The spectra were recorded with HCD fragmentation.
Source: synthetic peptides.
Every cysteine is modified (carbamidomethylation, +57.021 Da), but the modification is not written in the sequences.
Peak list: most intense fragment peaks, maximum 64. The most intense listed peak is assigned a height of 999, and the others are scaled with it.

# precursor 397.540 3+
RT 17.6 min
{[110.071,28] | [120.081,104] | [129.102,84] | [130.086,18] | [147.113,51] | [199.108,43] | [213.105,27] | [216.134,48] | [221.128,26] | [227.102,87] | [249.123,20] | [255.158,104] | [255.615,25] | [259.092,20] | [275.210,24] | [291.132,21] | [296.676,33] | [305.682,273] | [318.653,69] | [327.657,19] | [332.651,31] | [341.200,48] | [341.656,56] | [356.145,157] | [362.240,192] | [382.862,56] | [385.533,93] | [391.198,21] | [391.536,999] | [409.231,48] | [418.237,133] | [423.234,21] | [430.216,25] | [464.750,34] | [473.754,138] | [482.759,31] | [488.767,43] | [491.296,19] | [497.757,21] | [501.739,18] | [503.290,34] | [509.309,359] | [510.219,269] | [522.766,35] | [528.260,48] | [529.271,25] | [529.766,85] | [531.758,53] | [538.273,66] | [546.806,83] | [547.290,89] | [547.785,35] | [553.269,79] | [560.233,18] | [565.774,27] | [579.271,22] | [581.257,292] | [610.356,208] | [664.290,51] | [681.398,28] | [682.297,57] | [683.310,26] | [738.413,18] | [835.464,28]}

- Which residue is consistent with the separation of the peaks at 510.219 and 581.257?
  With a residue mass of 71.037, alanine (A) matches the gap of 71.038.

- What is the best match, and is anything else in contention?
  PEEPGATFSKK, probability 99%

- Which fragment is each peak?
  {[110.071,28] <unknown> | [120.081,104] <imm F> | [129.102,84] <y1-18> | [130.086,18] <y1-17> | [147.113,51] <y1> | [199.108,43] <a2> | [213.105,27] <unknown> | [216.134,48] <internal SK> | [221.128,26] <internal TF-28> | [227.102,87] <b2> | [249.123,20] <internal TF> | [255.158,104] <y4^2> | [255.615,25] <unknown> | [259.092,20] <internal EE> | [275.210,24] <y2> | [291.132,21] <unknown> | [296.676,33] <y5-18^2> | [305.682,273] <y5^2> | [318.653,69] <unknown> | [327.657,19] <unknown> | [332.651,31] <unknown> | [341.200,48] <y6^2> | [341.656,56] <unknown> | [356.145,157] <b3> | [362.240,192] <y3> | [382.862,56] <unknown> | [385.533,93] <unknown> | [391.198,21] <unknown> | [391.536,999] <precursor-18^3> | [409.231,48] <y8-18^2> | [418.237,133] <y8^2> | [423.234,21] <unknown> | [430.216,25] <unknown> | [464.750,34] <unknown> | [473.754,138] <y9-18^2> | [482.759,31] <y9^2> | [488.767,43] <unknown> | [491.296,19] <y4-18> | [497.757,21] <unknown> | [501.739,18] <unknown> | [503.290,34] <unknown> | [509.309,359] <y4> | [510.219,269] <b5> | [522.766,35] <unknown> | [528.260,48] <unknown> | [529.271,25] <unknown> | [529.766,85] <unknown> | [531.758,53] <unknown> | [538.273,66] <y10-18^2> | [546.806,83] <unknown> | [547.290,89] <unknown> | [547.785,35] <unknown> | [553.269,79] <unknown> | [560.233,18] <unknown> | [565.774,27] <unknown> | [579.271,22] <unknown> | [581.257,292] <b6> | [610.356,208] <y5> | [664.290,51] <b7-18> | [681.398,28] <y6> | [682.297,57] <unknown> | [683.310,26] <unknown> | [738.413,18] <y7> | [835.464,28] <y8>}